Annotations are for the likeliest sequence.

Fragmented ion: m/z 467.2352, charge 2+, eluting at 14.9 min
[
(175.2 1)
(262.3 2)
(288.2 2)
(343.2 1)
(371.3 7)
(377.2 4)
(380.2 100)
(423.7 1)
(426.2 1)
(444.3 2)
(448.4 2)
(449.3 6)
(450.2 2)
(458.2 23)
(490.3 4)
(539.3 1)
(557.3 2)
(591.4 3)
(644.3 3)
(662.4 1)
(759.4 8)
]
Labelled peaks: 175.2 y1; 343.2 b3; 377.2 y3; 426.2 b4-18; 458.2 parent-18^2; 490.3 y4; 539.3 b5-18; 557.3 b5; 591.4 y5; 644.3 a6; 759.4 b7
Proposed sequence: LNDTLDSR
Assignment confidence: almost certain
Chemical formula: C37H64N12O16
Precursor mass error: -0.5 ppm
Intensity explained: 29%
Measured neutral mass: 932.456 Da

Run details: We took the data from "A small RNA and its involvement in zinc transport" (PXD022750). Sample source (organism): Haloferax volcanii. Conditions of this sample: strain: H66; genotype: wild type; material: cells; extract: cytosolic fraction; medium: Hv-Ca medium with uracil; time: exponential phase (OD650 0.6-0.74). Enzyme: trypsin. Mass spectrometer: LTQ Orbitrap Velos. Fragmentation method: CID. Low-resolution MS/MS; allow 0.5 m/z on fragment masses.